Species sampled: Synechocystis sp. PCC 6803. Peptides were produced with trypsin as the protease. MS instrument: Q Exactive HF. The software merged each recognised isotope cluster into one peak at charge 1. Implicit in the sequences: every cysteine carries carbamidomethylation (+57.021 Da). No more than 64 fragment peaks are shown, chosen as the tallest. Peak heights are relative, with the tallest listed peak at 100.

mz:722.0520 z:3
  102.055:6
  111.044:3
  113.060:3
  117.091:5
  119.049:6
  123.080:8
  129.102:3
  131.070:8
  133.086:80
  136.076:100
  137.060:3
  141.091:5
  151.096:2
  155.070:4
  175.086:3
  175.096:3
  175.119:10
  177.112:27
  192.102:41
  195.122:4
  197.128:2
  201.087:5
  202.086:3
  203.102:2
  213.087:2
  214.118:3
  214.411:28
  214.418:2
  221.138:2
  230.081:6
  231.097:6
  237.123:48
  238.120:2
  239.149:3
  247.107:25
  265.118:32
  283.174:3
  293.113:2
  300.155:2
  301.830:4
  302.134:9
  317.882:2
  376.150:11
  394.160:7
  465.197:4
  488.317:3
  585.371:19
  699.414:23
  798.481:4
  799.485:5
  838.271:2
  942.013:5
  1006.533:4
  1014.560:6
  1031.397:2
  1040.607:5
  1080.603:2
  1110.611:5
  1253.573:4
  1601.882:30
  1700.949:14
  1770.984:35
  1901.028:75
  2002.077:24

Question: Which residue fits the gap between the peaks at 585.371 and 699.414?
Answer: The two peaks differ by 114.043; this matches asparagine (N), residue mass 114.043.

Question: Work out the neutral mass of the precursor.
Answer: Take the m/z, subtract 1.00728, multiply what remains by 3, and you get 2163.134 Da.

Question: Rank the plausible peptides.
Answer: YTEAVEQFREIVNPSIIR, probability 99%

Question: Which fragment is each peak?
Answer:
175.119	y1
488.317	y4
585.371	y5
699.414	y6
798.481	y7
1040.607	y9
1770.984	y15
265.118	b2
394.160	b3
465.197	b4
1253.573	b10
247.107	b2-H2O
376.150	b3-H2O
237.123	a2
201.087	internal EA
203.102	internal TE-CO
213.087	internal TE-H2O
214.118	internal VN
231.097	internal TE
300.155	internal EAV
302.134	internal TEA
102.055	Imm-E
136.076	Imm-Y
799.485	y7 isotope

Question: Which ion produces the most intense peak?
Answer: mz=136.076; ion=Imm-Y; description=the immonium ion of tyrosine

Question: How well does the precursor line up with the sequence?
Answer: A theoretical m/z of 722.0514 puts the error at +0.8 ppm.

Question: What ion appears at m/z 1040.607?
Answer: That's y9 at m/z 1040.607, in other words the last 9 residues (EIVNPSIIR), charge 1+.

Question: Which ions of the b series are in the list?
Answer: b2, b3, b4 and b10.